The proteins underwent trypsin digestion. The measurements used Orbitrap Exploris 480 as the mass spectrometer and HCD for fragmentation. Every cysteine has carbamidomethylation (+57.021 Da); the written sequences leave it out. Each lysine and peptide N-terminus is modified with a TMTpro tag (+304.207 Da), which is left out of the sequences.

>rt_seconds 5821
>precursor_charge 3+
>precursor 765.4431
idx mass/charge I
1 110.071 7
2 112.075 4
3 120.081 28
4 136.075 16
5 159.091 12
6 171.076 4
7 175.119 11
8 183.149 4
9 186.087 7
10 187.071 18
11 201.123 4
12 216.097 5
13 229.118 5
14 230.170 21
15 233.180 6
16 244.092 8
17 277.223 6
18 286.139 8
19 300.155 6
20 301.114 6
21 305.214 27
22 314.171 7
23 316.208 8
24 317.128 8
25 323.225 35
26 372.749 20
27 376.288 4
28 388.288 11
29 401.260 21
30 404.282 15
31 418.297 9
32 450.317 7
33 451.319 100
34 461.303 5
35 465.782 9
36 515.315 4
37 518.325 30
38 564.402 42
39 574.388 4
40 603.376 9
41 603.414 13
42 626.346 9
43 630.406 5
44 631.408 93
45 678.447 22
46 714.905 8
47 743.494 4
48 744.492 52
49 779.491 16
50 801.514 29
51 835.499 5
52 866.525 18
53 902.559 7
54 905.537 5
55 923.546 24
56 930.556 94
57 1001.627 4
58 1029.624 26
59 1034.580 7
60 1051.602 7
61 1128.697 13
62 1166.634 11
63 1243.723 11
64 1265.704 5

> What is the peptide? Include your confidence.
1) VNIIGEVVDQGSTNLK 99%

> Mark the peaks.
186.087 QG internal | 187.071 GE internal | 201.123 EV-CO internal | 216.097 TN internal | 229.118 EV internal | 244.092 DQ internal | 286.139 GEV internal | 300.155 IGE internal | 301.114 DQG internal | 305.214 tag ion | 314.171 VVD internal | 376.288 a1 | 404.282 b1 | 451.319 y1 | 518.325 b2 | 564.402 y2 | 603.414 a3 | 631.408 b3 | 678.447 y3 | 744.492 b4 | 779.491 y4 | 801.514 b5 | 866.525 y5 | 902.559 a6 | 905.537 y6-H2O | 923.546 y6 | 930.556 b6 | 1001.627 a7 | 1029.624 b7 | 1034.580 y7-NH3 | 1051.602 y7 | 1128.697 b8 | 1166.634 y8 | 1243.723 b9 | 1265.704 y9

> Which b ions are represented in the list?
b1, b2, b3, b4, b5, b6, b7, b8 and b9.

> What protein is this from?
Gamma-adducin (ADD3, Q9UEY8), residues 192 to 207.

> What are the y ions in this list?
y1, y2, y3, y4, y5, y6, y7, y8 and y9.